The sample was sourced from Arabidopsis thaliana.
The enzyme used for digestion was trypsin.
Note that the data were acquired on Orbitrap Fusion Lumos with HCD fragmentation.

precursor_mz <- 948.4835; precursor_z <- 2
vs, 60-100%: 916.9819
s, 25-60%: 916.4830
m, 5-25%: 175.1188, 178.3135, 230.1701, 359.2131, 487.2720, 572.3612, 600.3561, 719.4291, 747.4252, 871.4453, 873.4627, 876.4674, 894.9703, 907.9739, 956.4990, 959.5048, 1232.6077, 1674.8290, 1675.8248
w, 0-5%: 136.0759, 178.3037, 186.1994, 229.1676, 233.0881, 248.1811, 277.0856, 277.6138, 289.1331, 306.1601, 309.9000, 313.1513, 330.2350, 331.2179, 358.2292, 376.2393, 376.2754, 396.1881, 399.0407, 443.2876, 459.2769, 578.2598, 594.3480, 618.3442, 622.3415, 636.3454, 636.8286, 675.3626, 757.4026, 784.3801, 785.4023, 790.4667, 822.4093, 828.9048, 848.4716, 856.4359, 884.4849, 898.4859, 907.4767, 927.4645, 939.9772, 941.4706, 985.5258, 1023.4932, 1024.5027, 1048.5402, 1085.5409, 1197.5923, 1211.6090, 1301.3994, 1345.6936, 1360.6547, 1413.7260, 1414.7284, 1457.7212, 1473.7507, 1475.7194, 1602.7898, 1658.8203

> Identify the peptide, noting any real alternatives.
{"[TMT6plex]-EQIFEM[Oxidation]PTGGAAIMR": "99%"}

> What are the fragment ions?
y1 at 175.1188, whole tag at 230.1701, y2-NH3 at 289.1331, y2 at 306.1601, int PTGG at 313.1513, a1 at 331.2179, b1 at 359.2131, a2 at 459.2769, b2 at 487.2720, a3 at 572.3612, b3 at 600.3561, y6 at 618.3442, y7 at 675.3626, a4 at 719.4291, b4 at 747.4252, a5 at 848.4716, y9-NH3 at 856.4359, y9 at 873.4627, b5 at 876.4674, precursor-CH4SO²⁺ at 916.4830, precursor-CH4SO²⁺+i at 916.9819, precursor-NH3²⁺ at 939.9772, y10-CH4SO at 956.4990, b6-CH4SO at 959.5048, y11-CH4SO at 1085.5409, y12-CH4SO at 1232.6077, y13-CH4SO at 1345.6936, b12-CH4SO at 1413.7260, b12-CH4SO+i at 1414.7284, y14-CH4SO at 1473.7507
Looks chimeric with: [TMT6plex]-QTYYLSM[Oxidation]EYLQGR (2+, m/z 948.97): b3 at 622.3415, y5 at 636.3454, b4 at 785.4023, b5 at 898.4859, b6 at 985.5258